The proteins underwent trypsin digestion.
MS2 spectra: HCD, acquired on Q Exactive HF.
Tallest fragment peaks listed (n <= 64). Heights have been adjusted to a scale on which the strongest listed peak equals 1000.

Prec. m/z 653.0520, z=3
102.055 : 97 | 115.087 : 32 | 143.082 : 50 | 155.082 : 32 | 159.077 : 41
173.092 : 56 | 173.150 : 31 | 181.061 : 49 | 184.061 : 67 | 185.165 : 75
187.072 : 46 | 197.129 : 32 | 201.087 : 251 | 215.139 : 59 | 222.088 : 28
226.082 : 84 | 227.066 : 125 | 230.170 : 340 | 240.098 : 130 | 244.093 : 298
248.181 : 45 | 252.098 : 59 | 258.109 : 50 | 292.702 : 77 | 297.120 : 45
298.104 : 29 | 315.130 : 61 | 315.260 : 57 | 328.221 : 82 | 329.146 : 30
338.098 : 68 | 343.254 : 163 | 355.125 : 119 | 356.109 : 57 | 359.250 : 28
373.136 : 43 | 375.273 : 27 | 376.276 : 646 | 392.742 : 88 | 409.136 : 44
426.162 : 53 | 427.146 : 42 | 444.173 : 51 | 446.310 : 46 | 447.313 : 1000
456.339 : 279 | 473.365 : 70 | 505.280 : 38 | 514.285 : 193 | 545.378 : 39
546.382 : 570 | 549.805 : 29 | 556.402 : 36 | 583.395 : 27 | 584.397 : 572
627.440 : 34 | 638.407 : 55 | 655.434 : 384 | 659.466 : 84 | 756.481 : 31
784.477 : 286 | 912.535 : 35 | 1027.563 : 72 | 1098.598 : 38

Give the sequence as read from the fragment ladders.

The 3+ precursor at m/z 653.0520 corresponds to a neutral mass of 1956.134 Da.

y series, read from the C-terminus, beginning at water plus a proton (19.018):
y1 376.276: +357.258 = K(+229.16)
y2 447.313: +71.037 = A
y3 546.382: +99.069 = V
y4 659.466: +113.084 = L/I
Final y -> MH+: 1297.68 = a stretch that the mass alone does not identify

The b series is read from the N-terminus and starts from a proton (1.007):
b1 343.254: +342.247 = L/I with the terminal +229.16
b2 456.339: +113.085 = L/I
b3 584.397: +128.058 = Q
b4 655.434: +71.037 = A
b5 784.477: +129.043 = E
b6 912.535: +128.058 = Q
b7 1027.563: +115.028 = D
b8 1098.598: +71.035 = A

Across the two ladders, b 1098.598 to the complement of y 659.466: 200.08 = tentatively A + E, order unknown

Sequence with mass gaps: (tmt)-LLQAEQDA<200.08>LVAK(tmt). Leu and Ile weigh the same, so both are written L.

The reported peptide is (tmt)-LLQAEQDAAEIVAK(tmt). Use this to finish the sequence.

200.08: AE, 200.080 by calculation
Calculated mass 1956.130 Da; observed 1956.134 Da.

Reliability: 99%
Annotated peaks: 376.276: y1 +K(tmt), 447.313: y2 +A, 546.382: y3 +V, 659.466: y4 +I, 343.254: b1 +(tmt)-L, 456.339: b2 +L, 584.397: b3 +Q, 655.434: b4 +A, 784.477: b5 +E, 912.535: b6 +Q, 1027.563: b7 +D, 1098.598: b8 +A, 359.250: y1-NH3, 638.407: b4-NH3, 315.260: a1, 556.402: a3, 627.440: a4, 756.481: a5, 115.087: int. AA-CO, 143.082: int. AA, 159.077: int. DA-CO, 173.092: int. AE-CO, 187.072: int. DA, 201.087: int. AE, 240.098: int. EQ-H2O, 244.093: int. QD, 258.109: int. EQ, 315.130: int. QDA, 329.146: int. QAE, 355.125: int. EQD-H2O, 373.136: int. EQD, 444.173: int. AEQD, 102.055: imm E, 230.170: tag ion